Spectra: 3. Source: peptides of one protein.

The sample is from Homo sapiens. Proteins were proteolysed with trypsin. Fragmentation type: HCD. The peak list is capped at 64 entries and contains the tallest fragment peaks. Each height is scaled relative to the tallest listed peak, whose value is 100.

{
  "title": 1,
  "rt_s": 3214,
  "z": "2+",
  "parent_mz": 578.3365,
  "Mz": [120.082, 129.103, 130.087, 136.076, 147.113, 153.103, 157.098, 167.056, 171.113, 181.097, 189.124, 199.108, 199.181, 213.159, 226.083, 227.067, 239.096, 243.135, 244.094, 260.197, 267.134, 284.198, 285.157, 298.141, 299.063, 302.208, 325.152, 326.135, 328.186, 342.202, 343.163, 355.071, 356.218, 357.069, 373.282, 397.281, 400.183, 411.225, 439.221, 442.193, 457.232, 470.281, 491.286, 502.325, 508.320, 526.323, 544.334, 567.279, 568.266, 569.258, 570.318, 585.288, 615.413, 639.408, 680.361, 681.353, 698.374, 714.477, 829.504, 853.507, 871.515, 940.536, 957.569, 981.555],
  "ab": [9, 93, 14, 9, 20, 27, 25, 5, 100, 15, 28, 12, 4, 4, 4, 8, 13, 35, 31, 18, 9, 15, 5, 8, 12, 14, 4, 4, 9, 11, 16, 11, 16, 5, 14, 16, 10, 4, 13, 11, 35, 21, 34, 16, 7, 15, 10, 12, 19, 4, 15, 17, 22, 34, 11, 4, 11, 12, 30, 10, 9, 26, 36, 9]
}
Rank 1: [Acetyl]-GVQDVLEILK
Estimated confidence: 99%
Fragment ions: [(147.11, "y1"), (260.20, "y2"), (373.28, "y3"), (502.33, "y4"), (615.41, "y5"), (714.48, "y6"), (829.50, "y7"), (957.57, "y8"), (199.11, "b2"), (442.19, "b4"), (129.10, "y1-H2O"), (130.09, "y1-NH3"), (940.54, "y8-NH3"), (470.28, "y8-H2O++"), (181.10, "b2-H2O"), (171.11, "a2"), (328.19, "int. DVL"), (342.20, "int. VLE"), (343.16, "int. VQD"), (356.22, "int. LEI"), (457.23, "int. DVLE")]

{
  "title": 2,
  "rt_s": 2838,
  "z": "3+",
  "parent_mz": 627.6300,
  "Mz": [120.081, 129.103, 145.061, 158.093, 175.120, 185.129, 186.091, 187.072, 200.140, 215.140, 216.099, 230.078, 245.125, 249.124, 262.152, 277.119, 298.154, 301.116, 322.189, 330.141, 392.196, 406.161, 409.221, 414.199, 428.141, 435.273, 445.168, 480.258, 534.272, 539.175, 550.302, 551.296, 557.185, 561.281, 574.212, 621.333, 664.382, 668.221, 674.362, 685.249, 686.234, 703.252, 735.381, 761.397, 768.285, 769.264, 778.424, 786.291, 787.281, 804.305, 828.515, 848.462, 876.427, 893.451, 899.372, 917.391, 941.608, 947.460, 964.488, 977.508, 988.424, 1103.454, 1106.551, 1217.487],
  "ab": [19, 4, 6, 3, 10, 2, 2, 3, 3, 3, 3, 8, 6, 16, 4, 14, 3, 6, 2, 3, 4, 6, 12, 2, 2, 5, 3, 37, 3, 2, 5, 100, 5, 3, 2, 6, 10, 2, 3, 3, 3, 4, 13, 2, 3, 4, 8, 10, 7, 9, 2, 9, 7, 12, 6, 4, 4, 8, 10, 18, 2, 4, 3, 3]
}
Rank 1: SGANDEETLADNIAAFSR
Estimated confidence: 99%
Fragment ions: [(175.12, "y1"), (262.15, "y2"), (409.22, "y3"), (480.26, "y4"), (551.30, "y5"), (664.38, "y6"), (778.42, "y7"), (893.45, "y8"), (964.49, "y9"), (145.06, "b2"), (216.10, "b3"), (330.14, "b4"), (445.17, "b5"), (574.21, "b6"), (703.25, "b7"), (804.31, "b8"), (917.39, "b9"), (988.42, "b10"), (1103.45, "b11"), (1217.49, "b12"), (158.09, "y1-NH3"), (245.13, "y2-NH3"), (392.20, "y3-NH3"), (534.27, "y5-NH3"), (761.40, "y7-NH3"), (876.43, "y8-NH3"), (947.46, "y9-NH3"), (428.14, "b5-NH3"), (557.19, "b6-NH3"), (685.25, "b7-H2O"), (686.23, "b7-NH3"), (786.29, "b8-H2O"), (787.28, "b8-NH3"), (899.37, "b9-H2O"), (185.13, "int. LA"), (187.07, "int. AD"), (215.14, "int. TL"), (230.08, "int. ND"), (301.12, "int. AND"), (414.20, "int. LADN"), (120.08, "imm F")]

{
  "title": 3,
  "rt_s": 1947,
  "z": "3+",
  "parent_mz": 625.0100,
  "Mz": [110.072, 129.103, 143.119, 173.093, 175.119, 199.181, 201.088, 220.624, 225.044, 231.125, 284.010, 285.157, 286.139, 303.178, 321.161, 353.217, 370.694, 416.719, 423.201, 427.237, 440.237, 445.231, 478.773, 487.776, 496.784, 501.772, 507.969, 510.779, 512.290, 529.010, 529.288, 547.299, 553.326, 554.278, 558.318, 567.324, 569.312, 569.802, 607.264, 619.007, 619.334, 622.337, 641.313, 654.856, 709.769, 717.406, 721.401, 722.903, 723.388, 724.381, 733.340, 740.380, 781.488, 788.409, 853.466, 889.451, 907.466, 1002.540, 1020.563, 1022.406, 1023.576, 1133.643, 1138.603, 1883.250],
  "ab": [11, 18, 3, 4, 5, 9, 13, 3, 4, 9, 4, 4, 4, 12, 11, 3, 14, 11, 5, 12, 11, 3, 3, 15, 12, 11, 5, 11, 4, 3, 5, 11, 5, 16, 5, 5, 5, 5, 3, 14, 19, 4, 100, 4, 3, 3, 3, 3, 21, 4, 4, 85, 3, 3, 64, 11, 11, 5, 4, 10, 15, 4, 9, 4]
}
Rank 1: EAVKHGLN[Deamidated]GILVSNHGAR
Estimated confidence: 99%
Fragment ions: [(175.12, "y1"), (303.18, "y3"), (440.24, "y4"), (220.62, "y4++"), (554.28, "y5"), (641.31, "y6"), (321.16, "y6++"), (740.38, "y7"), (370.69, "y7++"), (853.47, "y8"), (427.24, "y8++"), (1023.58, "y10"), (512.29, "y10++"), (1138.60, "y11"), (569.80, "y11++"), (654.86, "y13++"), (723.39, "y14++"), (201.09, "b2"), (622.34, "b6"), (907.47, "b9"), (510.78, "b10++"), (1133.64, "b11"), (567.32, "b11++"), (547.30, "b5-H2O"), (717.41, "b7-H2O"), (416.72, "b8-H2O++"), (889.45, "b9-H2O"), (445.23, "b9-H2O++"), (1002.54, "b10-H2O"), (501.77, "b10-H2O++"), (558.32, "b11-H2O++"), (173.09, "a2"), (619.01, "precursor-H2O+++"), (619.33, "precursor-NH3+++"), (286.14, "int. GLN[Deamidated]"), (423.20, "int. HGLN[Deamidated]"), (110.07, "imm H")]

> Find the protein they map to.
2-Hydroxyacid oxidase 1 (HAO1, Q9UJM8).

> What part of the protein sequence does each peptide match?
SGANDEETLADNIAAFSR (29-46), EAVKHGLNGILVSNHGAR (246-263), GVQDVLEILK (328-337).

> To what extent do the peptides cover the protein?
Sequence coverage: 46/370 residues, 12%.